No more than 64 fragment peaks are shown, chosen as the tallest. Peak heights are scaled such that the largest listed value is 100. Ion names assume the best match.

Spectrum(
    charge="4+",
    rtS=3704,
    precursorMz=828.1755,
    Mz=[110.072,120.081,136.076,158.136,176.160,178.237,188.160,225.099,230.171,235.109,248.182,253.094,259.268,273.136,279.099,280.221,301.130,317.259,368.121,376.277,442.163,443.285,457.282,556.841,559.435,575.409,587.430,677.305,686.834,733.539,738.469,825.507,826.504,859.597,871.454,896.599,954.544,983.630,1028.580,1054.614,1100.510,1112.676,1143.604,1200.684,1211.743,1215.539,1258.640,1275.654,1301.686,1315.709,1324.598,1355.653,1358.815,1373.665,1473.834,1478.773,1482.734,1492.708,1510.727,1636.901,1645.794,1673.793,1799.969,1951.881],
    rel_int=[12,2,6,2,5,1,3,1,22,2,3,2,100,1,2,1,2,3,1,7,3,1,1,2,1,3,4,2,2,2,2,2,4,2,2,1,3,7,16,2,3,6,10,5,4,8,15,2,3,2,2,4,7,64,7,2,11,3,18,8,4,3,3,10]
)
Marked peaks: y1 +K[TMT6plex] at 376.28; y2 +K[TMT6plex] at 733.54; y3 +Y at 896.60; y4 +S at 983.63; y5 +E at 1112.68; y5^2+ at 556.84; y6 +V at 1211.74; y7 +F at 1358.82; y8 +D at 1473.83; y9 +Y at 1636.90; y10 +Y at 1799.97; b1 +[TMT6plex]-K[TMT6plex] at 587.43; b3^2+ +YY at 457.28; b4 +D at 1028.58; b5 +D at 1143.60; b6 +D at 1258.64; b7 +D at 1373.67; b8 +H at 1510.73; b9 +Y at 1673.79; b11 +YD at 1951.88; b7-H2O at 1355.65; b8-H2O at 1492.71; a1 at 559.44; a8 at 1482.73; a9 at 1645.79; DH-CO internal at 225.10; DH internal at 253.09; HY-CO internal at 273.14; YD internal at 279.10; HY internal at 301.13; DDH internal at 368.12; YYD internal at 442.16; imm(H) at 110.07; imm(F) at 120.08; imm(Y) at 136.08; intact tag at 230.17
Putative peptide: [TMT6plex]-K[TMT6plex]YYDDDDHYYDFVESYK[TMT6plex]K[TMT6plex] - confident
Calculated monoisotopic mass: 3308.6689 Da
Error: +1.2 ppm
Explained intensity: 62%
Bond coverage: 16 of 17
Order not fixed by the main ion series: none

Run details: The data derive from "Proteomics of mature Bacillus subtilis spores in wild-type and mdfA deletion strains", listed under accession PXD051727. The sample was sourced from Bacillus subtilis PY79. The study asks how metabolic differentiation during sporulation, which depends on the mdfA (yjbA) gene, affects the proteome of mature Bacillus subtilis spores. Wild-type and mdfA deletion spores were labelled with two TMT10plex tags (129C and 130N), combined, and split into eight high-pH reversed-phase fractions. Conditions of this sample: strain: PY79; material: mature spores; extract: high pH reversed-phase peptide fraction; fraction: 4. Proteolytic enzyme: trypsin. Source instrument: Orbitrap Fusion.